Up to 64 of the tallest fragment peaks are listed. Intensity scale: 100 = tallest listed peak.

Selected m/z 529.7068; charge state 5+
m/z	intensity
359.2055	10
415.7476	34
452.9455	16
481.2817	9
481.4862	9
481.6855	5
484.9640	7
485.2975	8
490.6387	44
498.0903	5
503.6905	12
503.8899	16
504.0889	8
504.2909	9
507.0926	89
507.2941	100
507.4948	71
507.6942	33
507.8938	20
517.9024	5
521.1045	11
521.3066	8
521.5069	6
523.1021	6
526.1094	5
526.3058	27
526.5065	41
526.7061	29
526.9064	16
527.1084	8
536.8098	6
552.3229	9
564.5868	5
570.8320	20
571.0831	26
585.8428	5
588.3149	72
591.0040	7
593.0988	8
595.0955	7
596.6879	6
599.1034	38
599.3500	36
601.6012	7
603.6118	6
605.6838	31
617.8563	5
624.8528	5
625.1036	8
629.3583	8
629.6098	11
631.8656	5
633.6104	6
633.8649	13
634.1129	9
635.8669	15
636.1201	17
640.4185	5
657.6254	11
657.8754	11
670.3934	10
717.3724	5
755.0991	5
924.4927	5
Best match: SFIRTLREGDLKRLEKRREEL (90%)
Calculated mass: 2643.4933 Da
Error: +1.6 ppm
Intensity explained: 31%
Bond coverage: 6 of 20
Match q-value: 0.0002
From protein: Protein disulfide-isomerase A5 (Pdia5, Q921X9)
Protein's organism: Mus musculus
Observed mass: 2643.498 Da
Residues whose order the peaks leave open: S1-R4, T5-R7, E8-D10, K12-R13, L14-E15, K16-L21
Peak assignments: y6 2+ (415.75) | y10 3+ (452.95) | y11 3+ (490.64) | b4 (504.29) | precursor-H2O 5+ (526.11) | precursor-NH3 5+ (526.31) | precursor-NH3 5+ iso1 (526.51) | precursor-NH3 5+ iso2 (526.71) | precursor-NH3 5+ iso3 (526.91) | y8 2+ (536.81) | b10 2+ (588.31) | y14 3+ (591.00) | b15 3+ (605.68) | y10-NH3 2+ (670.39)

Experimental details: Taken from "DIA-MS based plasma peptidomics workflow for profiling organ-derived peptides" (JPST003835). The analysed material came from Mus musculus. Sample conditions: material: liver; extract: endogenous peptide extract. No protease digestion was performed before the peptides were measured. Spectra were acquired on timsTOF HT.